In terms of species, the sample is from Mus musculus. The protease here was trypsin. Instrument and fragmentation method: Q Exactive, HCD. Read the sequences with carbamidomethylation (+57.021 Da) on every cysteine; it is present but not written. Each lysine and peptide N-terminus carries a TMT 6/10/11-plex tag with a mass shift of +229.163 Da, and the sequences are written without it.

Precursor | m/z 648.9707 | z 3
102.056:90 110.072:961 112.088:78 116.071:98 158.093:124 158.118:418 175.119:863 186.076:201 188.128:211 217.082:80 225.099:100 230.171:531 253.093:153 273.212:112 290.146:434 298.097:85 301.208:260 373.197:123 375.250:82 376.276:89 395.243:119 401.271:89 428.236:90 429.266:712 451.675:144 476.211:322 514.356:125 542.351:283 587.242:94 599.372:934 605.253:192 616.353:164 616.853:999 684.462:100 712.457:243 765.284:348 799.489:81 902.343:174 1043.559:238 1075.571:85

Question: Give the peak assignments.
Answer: [(175.119, "y1+"), (290.146, "y2+"), (476.211, "y4+"), (605.253, "y5+"), (765.284, "y6+"), (902.343, "y7+"), (451.675, "y7++"), (301.208, "b1+"), (429.266, "b2+"), (542.351, "b3+"), (599.372, "b4+"), (712.457, "b5+"), (799.489, "b6+"), (1043.559, "b8+"), (158.093, "y1-NH3+"), (587.242, "y5-H2O+"), (273.212, "a1+"), (401.271, "a2+"), (514.356, "a3+"), (684.462, "a5+"), (217.082, "int. SE"), (225.099, "int. DH-CO"), (253.093, "int. DH"), (298.097, "int. HC"), (102.056, "imm(E)"), (110.072, "imm(H)"), (112.088, "imm(R-NH3)"), (230.171, "tag ion")]

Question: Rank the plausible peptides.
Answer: AQLGISEDHCEGEDR, 0.99